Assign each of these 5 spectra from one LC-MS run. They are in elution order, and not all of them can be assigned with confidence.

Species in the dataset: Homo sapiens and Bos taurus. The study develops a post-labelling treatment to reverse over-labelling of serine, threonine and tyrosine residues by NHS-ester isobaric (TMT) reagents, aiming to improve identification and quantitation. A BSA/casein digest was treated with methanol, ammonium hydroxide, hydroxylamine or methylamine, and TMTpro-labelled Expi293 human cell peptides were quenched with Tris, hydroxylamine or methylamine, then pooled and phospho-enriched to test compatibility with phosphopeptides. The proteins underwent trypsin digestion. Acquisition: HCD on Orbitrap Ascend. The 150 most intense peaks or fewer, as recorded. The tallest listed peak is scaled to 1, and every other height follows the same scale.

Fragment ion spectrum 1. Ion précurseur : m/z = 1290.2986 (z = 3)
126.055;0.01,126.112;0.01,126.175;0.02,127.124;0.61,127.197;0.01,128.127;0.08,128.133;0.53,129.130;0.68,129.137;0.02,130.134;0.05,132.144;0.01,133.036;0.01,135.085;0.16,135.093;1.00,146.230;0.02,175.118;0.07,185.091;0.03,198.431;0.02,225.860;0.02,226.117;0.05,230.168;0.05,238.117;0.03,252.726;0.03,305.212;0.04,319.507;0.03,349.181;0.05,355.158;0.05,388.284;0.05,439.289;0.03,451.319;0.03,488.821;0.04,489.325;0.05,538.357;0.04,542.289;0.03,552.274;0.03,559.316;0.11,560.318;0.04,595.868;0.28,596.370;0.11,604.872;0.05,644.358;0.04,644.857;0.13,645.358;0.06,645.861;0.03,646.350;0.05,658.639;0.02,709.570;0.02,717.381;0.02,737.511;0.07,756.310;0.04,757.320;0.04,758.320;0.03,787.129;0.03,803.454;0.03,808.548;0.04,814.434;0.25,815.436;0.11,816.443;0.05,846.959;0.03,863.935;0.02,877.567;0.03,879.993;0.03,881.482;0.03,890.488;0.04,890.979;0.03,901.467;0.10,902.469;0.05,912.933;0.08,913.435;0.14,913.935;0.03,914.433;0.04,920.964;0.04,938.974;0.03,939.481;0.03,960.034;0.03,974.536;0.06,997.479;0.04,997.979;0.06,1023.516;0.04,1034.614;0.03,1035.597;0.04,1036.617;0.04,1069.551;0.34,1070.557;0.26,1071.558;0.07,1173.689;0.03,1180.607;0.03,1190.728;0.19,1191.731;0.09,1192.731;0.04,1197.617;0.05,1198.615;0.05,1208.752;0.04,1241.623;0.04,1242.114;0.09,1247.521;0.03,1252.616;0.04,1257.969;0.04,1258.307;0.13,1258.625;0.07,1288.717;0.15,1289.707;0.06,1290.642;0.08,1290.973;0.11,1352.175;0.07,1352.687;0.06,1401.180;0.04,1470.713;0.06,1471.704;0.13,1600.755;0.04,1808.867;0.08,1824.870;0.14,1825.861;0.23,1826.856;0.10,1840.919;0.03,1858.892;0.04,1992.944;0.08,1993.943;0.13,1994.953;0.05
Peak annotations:
175.118  y1
349.181  y3
559.316  y5
646.350  y6
717.381  y7
814.434  y8
901.467  y9
1069.551  y11
1197.617  y12
1470.713  y15
1824.870  y18
912.933  y18^2
1992.944  y20
737.511  b1
808.548  b2
1173.689  b5
644.857  b6^2
938.974  b12^2
542.289  y5-NH3
877.567  b3-H3PO4
439.289  b3-H3PO4^2
488.821  b4-H3PO4^2
538.357  b5-H3PO4^2
1190.728  b6-H3PO4
595.868  b6-H3PO4^2
185.091  internal PS
226.117  internal PQ
355.158  internal PQE
305.212  cleaved tag
127.124  reporter
128.127  reporter
128.133  reporter
129.130  reporter
129.137  reporter
130.134  reporter
132.144  reporter
560.318  y5 M+1
596.370  b6-H3PO4^2 M+1
645.358  b6^2 M+1
645.861  b6^2 M+2
815.436  y8 M+1
816.443  y8 M+2
902.469  y9 M+1
913.435  y18^2 M+1
913.935  y18^2 M+2
914.433  y18^2 M+3
939.481  b12^2 M+1
1070.557  y11 M+1
1071.558  y11 M+2
1191.731  b6-H3PO4 M+1
1192.731  b6-H3PO4 M+2
1198.615  y12 M+1
1825.861  y18 M+1
1826.856  y18 M+2
1993.943  y20 M+1
1994.953  y20 M+2
Rank 1: [TMTpro]-K[TMTpro]AS[Phospho]VVDPSTESSPAPQEGSEQPASPASPLSSR 99%
Mods: a TMTpro tag on the N-terminus, a TMTpro tag on K1 and phosphorylation on S3
Monoisotopic mass: 3867.9025 Da

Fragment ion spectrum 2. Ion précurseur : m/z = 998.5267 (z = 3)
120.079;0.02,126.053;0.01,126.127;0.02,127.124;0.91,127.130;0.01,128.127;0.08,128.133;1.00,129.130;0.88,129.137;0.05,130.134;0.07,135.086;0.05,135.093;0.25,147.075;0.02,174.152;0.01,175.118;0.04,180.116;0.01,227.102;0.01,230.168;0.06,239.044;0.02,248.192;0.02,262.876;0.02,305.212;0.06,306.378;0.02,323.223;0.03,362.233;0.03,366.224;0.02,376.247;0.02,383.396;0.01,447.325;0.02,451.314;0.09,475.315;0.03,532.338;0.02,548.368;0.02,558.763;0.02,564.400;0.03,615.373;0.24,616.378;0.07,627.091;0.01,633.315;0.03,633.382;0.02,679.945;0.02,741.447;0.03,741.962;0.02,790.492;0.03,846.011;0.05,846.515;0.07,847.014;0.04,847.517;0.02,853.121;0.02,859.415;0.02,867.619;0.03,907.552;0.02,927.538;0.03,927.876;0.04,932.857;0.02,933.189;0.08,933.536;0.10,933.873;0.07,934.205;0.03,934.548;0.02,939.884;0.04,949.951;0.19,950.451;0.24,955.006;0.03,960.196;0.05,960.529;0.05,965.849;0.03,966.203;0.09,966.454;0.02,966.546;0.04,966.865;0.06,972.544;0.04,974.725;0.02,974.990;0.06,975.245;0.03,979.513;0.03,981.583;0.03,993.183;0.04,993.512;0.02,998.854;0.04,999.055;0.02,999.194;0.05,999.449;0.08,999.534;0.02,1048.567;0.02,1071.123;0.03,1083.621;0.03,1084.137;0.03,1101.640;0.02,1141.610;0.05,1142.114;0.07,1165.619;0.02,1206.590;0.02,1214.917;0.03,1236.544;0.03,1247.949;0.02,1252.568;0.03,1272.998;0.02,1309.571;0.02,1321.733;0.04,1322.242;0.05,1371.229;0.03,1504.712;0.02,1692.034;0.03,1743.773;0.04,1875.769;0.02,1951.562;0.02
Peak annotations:
451.314  y1
564.400  y2
790.492  y4
846.011  y10^2
362.233  b1
475.315  b2
532.338  b3
633.382  b4
615.373  b4-H2O
1206.590  b17-H2O^2
447.325  a2
305.212  cleaved tag
126.127  reporter
127.124  reporter
127.130  reporter
128.127  reporter
128.133  reporter
129.130  reporter
129.137  reporter
130.134  reporter
616.378  b4-H2O M+1
846.515  y10^2 M+1
847.014  y10^2 M+2
847.517  y10^2 M+3
Rank 1: [TMTpro]-GIGTPPNT[Phospho]T[Phospho]PIK[TMTpro]NGSPEIK[TMTpro] 35%; else [TMTpro]-GIGT[Phospho]PPNTT[Phospho]PIK[TMTpro]NGSPEIK[TMTpro] 30%; else [TMTpro]-GIGT[Phospho]PPNT[Phospho]TPIK[TMTpro]NGSPEIK[TMTpro] 10%; else [TMTpro]-GIGTPPNTT[Phospho]PIK[TMTpro]NGS[Phospho]PEIK[TMTpro] 5%
The fragments leave the site open.

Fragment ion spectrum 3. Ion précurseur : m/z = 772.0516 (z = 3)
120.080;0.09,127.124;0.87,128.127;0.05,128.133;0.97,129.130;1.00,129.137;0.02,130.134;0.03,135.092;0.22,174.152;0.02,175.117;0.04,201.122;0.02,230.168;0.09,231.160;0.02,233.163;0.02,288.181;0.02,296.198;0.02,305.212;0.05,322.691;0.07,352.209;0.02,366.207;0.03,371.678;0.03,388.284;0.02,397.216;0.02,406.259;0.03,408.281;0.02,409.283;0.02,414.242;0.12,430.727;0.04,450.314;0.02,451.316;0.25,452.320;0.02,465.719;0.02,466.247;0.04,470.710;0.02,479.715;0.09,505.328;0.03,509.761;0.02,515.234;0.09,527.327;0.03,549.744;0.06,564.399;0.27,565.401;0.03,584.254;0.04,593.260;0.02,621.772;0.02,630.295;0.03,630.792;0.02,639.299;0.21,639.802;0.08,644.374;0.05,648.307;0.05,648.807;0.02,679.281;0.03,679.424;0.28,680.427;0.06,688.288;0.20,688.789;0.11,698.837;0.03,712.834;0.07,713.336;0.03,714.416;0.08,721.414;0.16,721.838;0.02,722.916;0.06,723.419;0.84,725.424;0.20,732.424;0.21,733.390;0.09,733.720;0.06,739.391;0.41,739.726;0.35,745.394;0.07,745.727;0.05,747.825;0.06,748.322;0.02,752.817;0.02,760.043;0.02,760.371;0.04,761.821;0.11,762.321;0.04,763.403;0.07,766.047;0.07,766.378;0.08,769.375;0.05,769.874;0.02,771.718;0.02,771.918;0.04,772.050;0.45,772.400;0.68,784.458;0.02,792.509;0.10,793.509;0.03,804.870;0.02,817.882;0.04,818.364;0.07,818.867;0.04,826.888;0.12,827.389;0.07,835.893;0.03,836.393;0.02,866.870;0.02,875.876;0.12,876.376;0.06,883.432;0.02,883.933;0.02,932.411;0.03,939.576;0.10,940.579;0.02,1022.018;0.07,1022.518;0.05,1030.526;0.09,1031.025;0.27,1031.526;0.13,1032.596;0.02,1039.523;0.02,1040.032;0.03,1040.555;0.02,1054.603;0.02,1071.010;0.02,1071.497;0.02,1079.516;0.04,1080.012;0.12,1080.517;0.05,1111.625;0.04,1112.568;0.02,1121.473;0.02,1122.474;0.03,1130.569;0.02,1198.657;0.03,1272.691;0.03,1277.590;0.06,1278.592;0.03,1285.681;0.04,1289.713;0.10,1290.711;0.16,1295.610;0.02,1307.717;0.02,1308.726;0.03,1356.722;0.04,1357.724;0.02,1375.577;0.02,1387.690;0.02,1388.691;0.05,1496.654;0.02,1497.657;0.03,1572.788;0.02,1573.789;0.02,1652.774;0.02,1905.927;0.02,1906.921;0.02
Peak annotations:
451.316  y1
564.399  y2
679.424  y3
792.509  y4
939.576  y5
1054.603  y6
1111.625  y7
1198.657  y8
1285.681  y9
1356.722  y10
1572.788  y12
231.160  b1^2
288.181  b2^2
371.678  b3^2
479.715  b5^2
515.234  b6^2
1375.577  b10
688.288  b10^2
761.821  b11^2
818.364  b12^2
875.876  b13^2
932.411  b14^2
644.374  b3-H3PO4
322.691  b3-H3PO4^2
366.207  b4-H3PO4^2
430.727  b5-H3PO4^2
470.710  b5-H2O^2
466.247  b6-H3PO4^2
509.761  b7-H3PO4^2
549.744  b7-H2O^2
593.260  b8-H2O^2
621.772  b9-H2O^2
1277.590  b10-H3PO4
639.299  b10-H3PO4^2
679.281  b10-H2O^2
712.834  b11-H3PO4^2
752.817  b11-H2O^2
769.375  b12-H3PO4^2
1652.774  b13-H3PO4
826.888  b13-H3PO4^2
866.870  b13-H2O^2
883.432  b14-H3PO4^2
739.391  precursor-H3PO4^3
766.047  precursor-H2O^3
772.050  precursor^3
120.080  immonium F
305.212  cleaved tag
127.124  reporter
128.127  reporter
128.133  reporter
129.130  reporter
129.137  reporter
130.134  reporter
452.320  y1 M+1
565.401  y2 M+1
639.802  b10-H3PO4^2 M+1
680.427  y3 M+1
688.789  b10^2 M+1
713.336  b11-H3PO4^2 M+1
739.726  precursor-H3PO4^3 M+1
762.321  b11^2 M+1
766.378  precursor-H2O^3 M+1
769.874  b12-H3PO4^2 M+1
793.509  y4 M+1
818.867  b12^2 M+1
827.389  b13-H3PO4^2 M+1
876.376  b13^2 M+1
883.933  b14-H3PO4^2 M+1
940.579  y5 M+1
1278.592  b10-H3PO4 M+1
1357.724  y10 M+1
1573.789  y12 M+1
Rank 1: [TMTpro]-RNS[Phospho]SEASSGDFLDLK[TMTpro] 99%
Mods: a TMTpro tag on the N-terminus, phosphorylation on S3 and a TMTpro tag on K15
Monoisotopic mass: 2313.1499 Da

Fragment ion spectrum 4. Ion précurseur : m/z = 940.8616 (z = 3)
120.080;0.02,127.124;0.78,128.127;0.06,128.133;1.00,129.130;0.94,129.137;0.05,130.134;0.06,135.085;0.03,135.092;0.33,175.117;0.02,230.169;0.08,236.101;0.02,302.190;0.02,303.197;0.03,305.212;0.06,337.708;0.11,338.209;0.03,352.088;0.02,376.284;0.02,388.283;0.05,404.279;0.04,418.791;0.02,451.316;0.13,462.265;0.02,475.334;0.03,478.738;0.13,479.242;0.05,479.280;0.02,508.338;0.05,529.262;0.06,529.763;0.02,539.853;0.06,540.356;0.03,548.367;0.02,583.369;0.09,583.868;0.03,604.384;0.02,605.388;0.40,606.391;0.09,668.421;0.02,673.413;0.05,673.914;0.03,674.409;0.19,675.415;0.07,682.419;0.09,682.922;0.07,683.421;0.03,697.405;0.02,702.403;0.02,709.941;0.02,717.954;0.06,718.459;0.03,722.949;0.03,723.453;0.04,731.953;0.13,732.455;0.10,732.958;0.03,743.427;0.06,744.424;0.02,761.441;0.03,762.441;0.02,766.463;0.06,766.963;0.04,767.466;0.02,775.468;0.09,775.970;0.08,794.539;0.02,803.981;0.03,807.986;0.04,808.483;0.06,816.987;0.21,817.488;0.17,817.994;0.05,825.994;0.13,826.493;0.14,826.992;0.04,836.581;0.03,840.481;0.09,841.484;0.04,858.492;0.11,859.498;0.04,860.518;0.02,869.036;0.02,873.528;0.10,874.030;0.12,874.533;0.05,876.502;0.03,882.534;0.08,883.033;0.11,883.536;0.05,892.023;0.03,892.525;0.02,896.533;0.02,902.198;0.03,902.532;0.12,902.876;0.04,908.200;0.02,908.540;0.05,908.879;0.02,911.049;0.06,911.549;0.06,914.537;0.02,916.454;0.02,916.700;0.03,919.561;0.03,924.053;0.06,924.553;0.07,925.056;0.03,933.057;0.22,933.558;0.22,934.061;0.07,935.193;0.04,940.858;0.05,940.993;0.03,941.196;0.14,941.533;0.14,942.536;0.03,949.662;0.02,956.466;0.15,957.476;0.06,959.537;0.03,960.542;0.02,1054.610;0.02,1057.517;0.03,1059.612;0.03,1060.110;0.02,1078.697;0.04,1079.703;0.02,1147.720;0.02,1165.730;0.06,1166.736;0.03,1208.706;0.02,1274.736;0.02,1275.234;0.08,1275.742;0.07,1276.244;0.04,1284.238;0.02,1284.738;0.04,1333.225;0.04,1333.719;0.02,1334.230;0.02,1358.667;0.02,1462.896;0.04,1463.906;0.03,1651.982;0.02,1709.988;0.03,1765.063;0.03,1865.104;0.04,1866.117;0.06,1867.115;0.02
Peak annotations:
451.316  y1
508.338  y2
605.388  y3
303.197  y3^2
956.466  y6
478.738  y6^2
1057.517  y7
529.262  y7^2
1358.667  y10
404.279  b1
836.581  b2
418.791  b2^2
949.662  b3
475.334  b3^2
1078.697  b4
539.853  b4^2
1165.730  b5
583.369  b5^2
682.419  b7^2
1462.896  b8
731.953  b8^2
775.468  b9^2
825.994  b10^2
882.534  b11^2
1865.104  b12
933.057  b12^2
674.409  y4-H3PO4
337.708  y4-H3PO4^2
761.441  y5-H3PO4
858.492  y6-H3PO4
959.537  y7-H3PO4
1147.720  b5-H2O
673.413  b7-H2O^2
722.949  b8-H2O^2
766.463  b9-H2O^2
816.987  b10-H2O^2
873.528  b11-H2O^2
924.053  b12-H2O^2
1059.612  b15-H3PO4^2
376.284  a1
908.200  precursor-H3PO4^3
935.193  precursor-NH3^3
940.858  precursor^3
352.088  internal PSS[Phospho]
305.212  cleaved tag
127.124  reporter
128.127  reporter
128.133  reporter
129.130  reporter
129.137  reporter
130.134  reporter
338.209  y4-H3PO4^2 M+1
479.242  y6^2 M+1
529.763  y7^2 M+1
540.356  b4^2 M+1
583.868  b5^2 M+1
606.391  y3 M+1
673.914  b7-H2O^2 M+1
675.415  y4-H3PO4 M+1
682.922  b7^2 M+1
683.421  b7^2 M+2
723.453  b8-H2O^2 M+1
732.455  b8^2 M+1
732.958  b8^2 M+2
762.441  y5-H3PO4 M+1
766.963  b9-H2O^2 M+1
767.466  b9-H2O^2 M+2
775.970  b9^2 M+1
817.488  b10-H2O^2 M+1
817.994  b10-H2O^2 M+2
826.493  b10^2 M+1
826.992  b10^2 M+2
859.498  y6-H3PO4 M+1
874.030  b11-H2O^2 M+1
874.533  b11-H2O^2 M+2
883.033  b11^2 M+1
883.536  b11^2 M+2
908.540  precursor-H3PO4^3 M+1
908.879  precursor-H3PO4^3 M+2
924.553  b12-H2O^2 M+1
925.056  b12-H2O^2 M+2
933.558  b12^2 M+1
934.061  b12^2 M+2
941.196  precursor^3 M+1
941.533  precursor^3 M+2
957.476  y6 M+1
960.542  y7-H3PO4 M+1
1060.110  b15-H3PO4^2 M+1
1079.703  b4 M+1
1166.736  b5 M+1
1463.906  b8 M+1
1866.117  b12 M+1
1867.115  b12 M+2
Rank 1: [TMTpro]-VK[TMTpro]LESPTVSTLTPSS[Phospho]PGK[TMTpro] 98%
Mods: a TMTpro tag on the N-terminus, a TMTpro tag on K2, phosphorylation on S15 and a TMTpro tag on K18
Monoisotopic mass: 2819.5867 Da

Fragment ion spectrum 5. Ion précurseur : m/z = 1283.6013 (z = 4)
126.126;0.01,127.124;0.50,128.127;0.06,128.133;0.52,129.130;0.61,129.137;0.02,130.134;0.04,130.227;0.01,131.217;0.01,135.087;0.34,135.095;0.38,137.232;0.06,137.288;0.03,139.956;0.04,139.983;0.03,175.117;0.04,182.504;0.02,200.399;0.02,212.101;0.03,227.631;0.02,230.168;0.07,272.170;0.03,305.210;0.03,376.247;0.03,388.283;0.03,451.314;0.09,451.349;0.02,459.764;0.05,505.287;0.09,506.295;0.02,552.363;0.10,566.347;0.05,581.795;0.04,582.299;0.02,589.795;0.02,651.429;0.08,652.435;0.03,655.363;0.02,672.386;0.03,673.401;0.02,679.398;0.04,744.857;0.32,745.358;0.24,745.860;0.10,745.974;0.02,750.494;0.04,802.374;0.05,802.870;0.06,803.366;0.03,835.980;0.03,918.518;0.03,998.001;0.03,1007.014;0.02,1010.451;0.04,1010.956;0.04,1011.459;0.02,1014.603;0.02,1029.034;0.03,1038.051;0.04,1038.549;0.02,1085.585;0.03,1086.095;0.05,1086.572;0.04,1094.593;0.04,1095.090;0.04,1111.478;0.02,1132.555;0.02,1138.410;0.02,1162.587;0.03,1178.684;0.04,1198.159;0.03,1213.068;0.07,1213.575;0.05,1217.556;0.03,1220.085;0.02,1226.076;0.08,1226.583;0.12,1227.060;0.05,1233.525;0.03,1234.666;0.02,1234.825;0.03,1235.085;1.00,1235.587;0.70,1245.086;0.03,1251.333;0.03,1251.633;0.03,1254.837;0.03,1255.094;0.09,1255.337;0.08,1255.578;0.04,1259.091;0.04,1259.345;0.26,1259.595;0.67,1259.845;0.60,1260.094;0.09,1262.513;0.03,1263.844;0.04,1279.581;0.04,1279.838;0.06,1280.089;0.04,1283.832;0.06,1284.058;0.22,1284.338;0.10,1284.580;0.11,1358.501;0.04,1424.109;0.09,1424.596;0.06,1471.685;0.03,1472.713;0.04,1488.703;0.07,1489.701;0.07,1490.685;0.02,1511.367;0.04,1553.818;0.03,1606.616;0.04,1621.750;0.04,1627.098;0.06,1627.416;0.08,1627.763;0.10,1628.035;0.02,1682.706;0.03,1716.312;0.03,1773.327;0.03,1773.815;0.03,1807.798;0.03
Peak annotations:
175.117  y1
272.170  y2
672.386  y5
918.518  y7
459.764  y7^2
1162.587  y9
581.795  y9^2
1488.703  y12
744.857  y12^2
802.374  y13^2
1010.451  y17^2
1111.478  y19^2
1233.525  y21^2
376.247  b1
505.287  b2
566.347  b5^2
679.398  b7^2
835.980  b10^2
1038.051  b14^2
1094.593  b15^2
655.363  y5-NH3
1259.595  y10-H2O
1471.685  y12-NH3
1029.034  b14-H2O^2
1085.585  b15-H2O^2
1490.685  b22-NH3^2
1773.327  b28-H3PO4^2
1259.091  precursor-H3PO4^4
305.210  cleaved tag
126.126  reporter
127.124  reporter
128.127  reporter
128.133  reporter
129.130  reporter
129.137  reporter
130.134  reporter
506.295  b2 M+1
582.299  y9^2 M+1
745.358  y12^2 M+1
745.860  y12^2 M+2
802.870  y13^2 M+1
803.366  y13^2 M+2
1010.956  y17^2 M+1
1011.459  y17^2 M+2
1038.549  b14^2 M+1
1086.095  b15-H2O^2 M+1
1095.090  b15^2 M+1
1489.701  y12 M+1
1773.815  b28-H3PO4^2 M+1
Rank 1: [TMTpro]-AEPPK[TMTpro]PEVVDSTESIPVS[Phospho]DEDSDAMVDDPNDEDFVPFRPR 55%; else [TMTpro]-AEPPK[TMTpro]PEVVDS[Phospho]TESIPVSDEDSDAMVDDPNDEDFVPFRPR 15%; else [TMTpro]-AEPPK[TMTpro]PEVVDSTES[Phospho]IPVSDEDSDAMVDDPNDEDFVPFRPR 10%; else [TMTpro]-AEPPK[TMTpro]PEVVDST[Phospho]ESIPVSDEDSDAMVDDPNDEDFVPFRPR 5%
The fragments leave the site open.